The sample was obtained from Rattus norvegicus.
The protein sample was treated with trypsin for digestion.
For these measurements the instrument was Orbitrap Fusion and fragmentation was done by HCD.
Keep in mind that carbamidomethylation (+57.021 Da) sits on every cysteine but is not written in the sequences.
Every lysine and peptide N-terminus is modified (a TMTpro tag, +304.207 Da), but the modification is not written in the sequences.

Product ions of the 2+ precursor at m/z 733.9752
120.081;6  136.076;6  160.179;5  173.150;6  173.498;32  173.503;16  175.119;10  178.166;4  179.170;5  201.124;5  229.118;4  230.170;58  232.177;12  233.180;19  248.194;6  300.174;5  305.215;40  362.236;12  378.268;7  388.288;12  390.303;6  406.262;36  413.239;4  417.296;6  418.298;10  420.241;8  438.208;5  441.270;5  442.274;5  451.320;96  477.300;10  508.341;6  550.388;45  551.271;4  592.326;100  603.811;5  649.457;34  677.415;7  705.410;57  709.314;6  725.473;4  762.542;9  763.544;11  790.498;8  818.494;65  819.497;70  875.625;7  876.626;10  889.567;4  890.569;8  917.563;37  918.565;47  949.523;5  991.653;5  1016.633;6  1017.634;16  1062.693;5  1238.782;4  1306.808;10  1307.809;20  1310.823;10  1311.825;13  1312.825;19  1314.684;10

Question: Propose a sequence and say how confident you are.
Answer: TADLLVVK
Confidence in the match: 99%
Runners-up: none close

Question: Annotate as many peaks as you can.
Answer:
y1 +K	451.320
y2 +V	550.388
y3 +V	649.457
y4 +L	762.542
y5 +L	875.625
b1 +T	406.262
b2 +A	477.300
b3 +D	592.326
b4 +L	705.410
b5 +L	818.494
b6 +V	917.563
b7 +V	1016.633
a1	378.268
a4	677.415
a5	790.498
a6	889.567
internal-DL-CO	201.124
internal-DL	229.118
internal-ADLL	413.239
internal-DLLV	441.270
intact tag	305.215

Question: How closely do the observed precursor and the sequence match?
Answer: Error in ppm: -0.5 (calculated m/z 733.9755).

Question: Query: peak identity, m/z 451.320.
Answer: mz=451.320; ion=y1; description=the last residue (K), charge 1+

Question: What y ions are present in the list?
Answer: y1, y2, y3, y4 and y5.